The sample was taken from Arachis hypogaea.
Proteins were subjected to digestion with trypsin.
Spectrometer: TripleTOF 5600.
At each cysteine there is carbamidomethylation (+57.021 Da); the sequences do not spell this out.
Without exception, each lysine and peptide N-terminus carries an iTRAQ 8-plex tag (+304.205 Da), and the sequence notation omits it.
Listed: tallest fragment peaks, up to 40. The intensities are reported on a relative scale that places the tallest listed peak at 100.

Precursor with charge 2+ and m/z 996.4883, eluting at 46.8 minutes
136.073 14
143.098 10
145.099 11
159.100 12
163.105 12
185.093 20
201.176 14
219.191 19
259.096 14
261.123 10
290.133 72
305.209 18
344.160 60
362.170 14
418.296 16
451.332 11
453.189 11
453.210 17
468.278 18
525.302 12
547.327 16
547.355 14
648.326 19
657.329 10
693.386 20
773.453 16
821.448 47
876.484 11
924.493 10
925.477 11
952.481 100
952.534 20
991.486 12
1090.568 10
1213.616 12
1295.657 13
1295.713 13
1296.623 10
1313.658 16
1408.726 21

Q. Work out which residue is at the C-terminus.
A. Serine (S)

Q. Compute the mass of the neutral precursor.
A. 1990.962 Da. Working: subtract the proton mass 1.00728 from the m/z, then multiply by 2.

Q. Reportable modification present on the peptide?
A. No.

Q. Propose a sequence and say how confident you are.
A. YGPAQMPYTLLYPSS
Estimated confidence: 99%

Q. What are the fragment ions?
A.
* 952.481 = b6+
* 290.133 = y3+
* 344.160 = internal-PYT-H2O
* 821.448 = b5+
* 1408.726 = b10-H2O+
* 185.093 = internal-PS
* 693.386 = b4+
* 468.278 = b1+
* 1313.658 = b9+
* 136.073 = immonium Y
* 362.170 = internal-PYT
* 1295.657 = b9-H2O+
* 525.302 = b2+
* 925.477 = y8-H2O+
* 924.493 = a6+
* 1296.623 = b9-NH3+
* 261.123 = internal-PY

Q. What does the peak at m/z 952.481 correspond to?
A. The ion observed at m/z 952.481 is b6+. It represents the first 6 residues (YGPAQM), charge 1+.

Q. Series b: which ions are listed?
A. b1, b2, b4, b5, b6 and b9.